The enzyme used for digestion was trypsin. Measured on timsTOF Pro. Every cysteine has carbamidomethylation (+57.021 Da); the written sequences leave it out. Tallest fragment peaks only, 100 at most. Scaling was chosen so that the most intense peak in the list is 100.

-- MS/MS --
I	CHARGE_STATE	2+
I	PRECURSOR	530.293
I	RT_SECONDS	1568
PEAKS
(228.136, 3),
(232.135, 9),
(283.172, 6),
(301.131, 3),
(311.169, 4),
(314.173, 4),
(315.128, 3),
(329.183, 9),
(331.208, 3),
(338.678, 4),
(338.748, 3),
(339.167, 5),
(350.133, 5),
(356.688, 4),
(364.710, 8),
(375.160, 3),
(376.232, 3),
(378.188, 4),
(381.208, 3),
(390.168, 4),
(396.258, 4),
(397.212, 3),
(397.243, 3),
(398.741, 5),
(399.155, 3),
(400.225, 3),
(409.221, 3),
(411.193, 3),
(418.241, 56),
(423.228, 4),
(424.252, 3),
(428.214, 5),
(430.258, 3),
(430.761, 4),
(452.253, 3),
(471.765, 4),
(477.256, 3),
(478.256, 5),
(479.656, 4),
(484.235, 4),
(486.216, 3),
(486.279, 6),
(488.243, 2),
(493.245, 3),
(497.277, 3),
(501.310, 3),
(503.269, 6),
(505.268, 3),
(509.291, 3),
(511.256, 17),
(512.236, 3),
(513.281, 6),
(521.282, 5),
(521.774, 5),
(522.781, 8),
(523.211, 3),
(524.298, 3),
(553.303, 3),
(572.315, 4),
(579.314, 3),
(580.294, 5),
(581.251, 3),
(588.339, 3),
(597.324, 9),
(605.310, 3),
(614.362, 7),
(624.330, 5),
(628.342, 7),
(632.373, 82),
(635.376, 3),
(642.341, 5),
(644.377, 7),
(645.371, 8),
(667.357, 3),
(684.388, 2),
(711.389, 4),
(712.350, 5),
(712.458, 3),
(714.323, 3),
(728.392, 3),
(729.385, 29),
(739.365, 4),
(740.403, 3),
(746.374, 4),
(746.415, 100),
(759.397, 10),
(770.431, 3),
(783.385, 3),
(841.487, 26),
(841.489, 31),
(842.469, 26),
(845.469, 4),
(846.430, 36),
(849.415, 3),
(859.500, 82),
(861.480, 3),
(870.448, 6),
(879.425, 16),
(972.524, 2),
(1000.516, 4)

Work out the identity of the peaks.
internal LN at 228.136 | b3 at 314.173 | internal LNT at 329.183 | y3 at 331.208 | y7-H2O 2+ at 364.710 | y4-H2O at 400.225 | b4-NH3 at 411.193 | y4 at 418.241 | b4 at 428.214 | y8 2+ at 430.258 | b5-H2O at 511.256 | b5-NH3 at 512.236 | precursor-H2O 2+ at 521.282 | precursor-NH3 2+ at 521.774 | y6-H2O at 614.362 | b6-H2O at 624.330 | y6 at 632.373 | b6 at 642.341 | b7-NH3 at 712.350 | b7 at 729.385 | y7 at 746.415 | y8-H2O at 841.489 | y8-NH3 at 842.469 | y8 at 859.500

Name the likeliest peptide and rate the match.
AELNTLSVGR
Estimated probability: 0.98

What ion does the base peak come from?
The peak at m/z 746.415 is y7: the last 7 residues (NTLSVGR), charge 1+.